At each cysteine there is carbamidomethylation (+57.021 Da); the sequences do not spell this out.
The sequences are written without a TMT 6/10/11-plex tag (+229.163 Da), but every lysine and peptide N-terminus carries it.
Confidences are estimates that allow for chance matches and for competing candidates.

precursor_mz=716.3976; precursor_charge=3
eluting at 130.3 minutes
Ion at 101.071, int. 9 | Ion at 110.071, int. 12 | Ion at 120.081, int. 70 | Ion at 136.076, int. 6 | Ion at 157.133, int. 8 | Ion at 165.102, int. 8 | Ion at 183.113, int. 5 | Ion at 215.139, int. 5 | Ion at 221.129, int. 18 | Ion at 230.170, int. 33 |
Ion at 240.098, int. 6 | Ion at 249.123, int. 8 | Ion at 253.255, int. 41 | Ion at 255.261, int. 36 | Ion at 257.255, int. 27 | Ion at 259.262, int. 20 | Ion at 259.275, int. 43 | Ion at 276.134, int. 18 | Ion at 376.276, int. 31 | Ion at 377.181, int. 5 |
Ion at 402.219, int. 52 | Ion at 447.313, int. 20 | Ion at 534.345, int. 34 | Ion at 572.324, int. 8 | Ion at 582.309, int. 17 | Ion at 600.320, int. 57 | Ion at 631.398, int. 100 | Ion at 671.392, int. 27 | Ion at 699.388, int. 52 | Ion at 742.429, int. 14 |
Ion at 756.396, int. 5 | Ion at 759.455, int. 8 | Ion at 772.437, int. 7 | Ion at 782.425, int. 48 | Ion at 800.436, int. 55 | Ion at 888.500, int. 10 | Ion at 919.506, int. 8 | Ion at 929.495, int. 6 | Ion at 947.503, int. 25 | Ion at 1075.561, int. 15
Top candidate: GDPTVTFQALEQPSAK
How sure: high, 99%
Chemical formula: C90[13C]8H157N21[15N]2O30
Theoretical neutral mass: 2146.1676 Da
Precursor error: +1.6 ppm
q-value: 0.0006
Species: Mytilus galloprovincialis
Observed mass: 2146.171 Da
Fragment ions:
  376.276 y1
  447.313 y2
  534.345 y3
  631.398 y4
  759.455 y5
  888.500 y6
  402.219 b2
  600.320 b4
  699.388 b5
  800.436 b6
  947.503 b7
  1075.561 b8
  742.429 y5-NH3
  582.309 b4-H2O
  782.425 b6-H2O
  929.495 b7-H2O
  572.324 a4
  671.392 a5
  772.437 a6
  919.506 a7
  221.129 int TF-CO
  249.123 int TF
  276.134 int FQ
  377.181 int TFQ
  101.071 imm. Q
  120.081 imm. F
  230.170 cleaved tag

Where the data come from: This one is from Mytilus galloprovincialis. Mediterranean mussels were challenged with waterborne Vibrio splendidus for 24 hours and hemolymph proteomes were compared with unchallenged controls. Hemocytes and serum were analysed separately, each as a TMT 10-plex of 5 control and 5 infected pools, fractionated into 8 high-pH fractions. Recorded for this sample: run type: fraction series; material: hemocytes; tmt mix: 5 control and 5 Vibrio splendidus infected pools; fraction: high pH fraction 5. The digesting enzyme was trypsin. The instrument in this experiment was LTQ Orbitrap Elite.